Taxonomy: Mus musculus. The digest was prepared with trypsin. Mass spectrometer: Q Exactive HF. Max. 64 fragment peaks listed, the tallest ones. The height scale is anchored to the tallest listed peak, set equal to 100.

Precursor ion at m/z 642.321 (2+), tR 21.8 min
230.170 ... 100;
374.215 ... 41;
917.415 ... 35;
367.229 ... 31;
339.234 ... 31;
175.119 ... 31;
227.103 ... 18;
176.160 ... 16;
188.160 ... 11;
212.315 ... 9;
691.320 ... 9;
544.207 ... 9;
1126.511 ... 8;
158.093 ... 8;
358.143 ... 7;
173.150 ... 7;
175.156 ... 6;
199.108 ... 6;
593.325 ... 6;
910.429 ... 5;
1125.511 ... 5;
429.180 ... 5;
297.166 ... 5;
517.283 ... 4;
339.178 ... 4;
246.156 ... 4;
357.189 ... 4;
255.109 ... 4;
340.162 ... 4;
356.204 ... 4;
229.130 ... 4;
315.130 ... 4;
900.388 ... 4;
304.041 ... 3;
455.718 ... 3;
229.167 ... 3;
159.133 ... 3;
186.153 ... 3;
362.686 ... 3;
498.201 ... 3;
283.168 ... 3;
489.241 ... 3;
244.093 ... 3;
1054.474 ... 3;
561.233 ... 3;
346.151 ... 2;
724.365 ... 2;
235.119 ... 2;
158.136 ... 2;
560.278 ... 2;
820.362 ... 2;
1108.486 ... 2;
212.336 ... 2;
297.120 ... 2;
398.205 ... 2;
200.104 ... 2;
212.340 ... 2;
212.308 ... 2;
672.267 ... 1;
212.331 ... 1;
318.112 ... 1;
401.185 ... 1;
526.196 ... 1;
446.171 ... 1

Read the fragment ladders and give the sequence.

The uncharged mass of the precursor at m/z 642.321 (2+) is 1282.627 Da.

We read the y series from the C-terminus, starting from water plus a proton (19.018):
y1 175.119: +156.101 = R
y2 246.156: +71.037 = A
y3 374.215: +128.059 = Q
y4 489.241: +115.026 = D
y5 560.278: +71.037 = A
y6 691.320: +131.042 = M
y7 820.362: +129.042 = E
y8 917.415: +97.053 = P
Step from the final y ion to the whole peptide (MH+): 366.22 = H with the terminal +229.16

b series | from N-terminus | start H+ (1.007):
b1 367.229: +366.222 = H with the terminal +229.16
b3 593.325: +226.096 = a gap that may be E + P (this step gives no order)
b4 724.365: +131.040 = M
b? 910.429: +186.064 = a gap that may be W, or A + D, or E + G (this step gives no order)
The last b ion falls 355.20 short of MH+ minus water, which corresponds to residues left unassigned

matched_peptide = [TMT6plex]-HPEMADQAR; calculated_mass = 1282.629 Da.

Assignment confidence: 99%
Marked peaks:
m/z 175.12: y1
m/z 246.16: y2
m/z 374.22: y3
m/z 489.24: y4
m/z 560.28: y5
m/z 691.32: y6
m/z 820.36: y7
m/z 917.42: y8
m/z 367.23: b1
m/z 593.33: b3
m/z 724.37: b4
m/z 362.69: b4(2+)
m/z 398.21: b5(2+)
m/z 910.43: b6
m/z 455.72: b6(2+)
m/z 158.09: y1-NH3
m/z 229.13: y2-NH3
m/z 356.20: y3-H2O
m/z 357.19: y3-NH3
m/z 900.39: y8-NH3
m/z 339.23: a1
m/z 199.11: int(PE-CO)
m/z 200.10: int(QA)
m/z 227.10: int(PE)
m/z 244.09: int(DQ)
m/z 315.13: int(ADQ)
m/z 318.11: int(MAD)
m/z 358.14: int(PEM)
m/z 429.18: int(PEMA)
m/z 446.17: int(MADQ)
m/z 544.21: int(PEMAD)
m/z 672.27: int(PEMADQ)
m/z 230.17: intact tag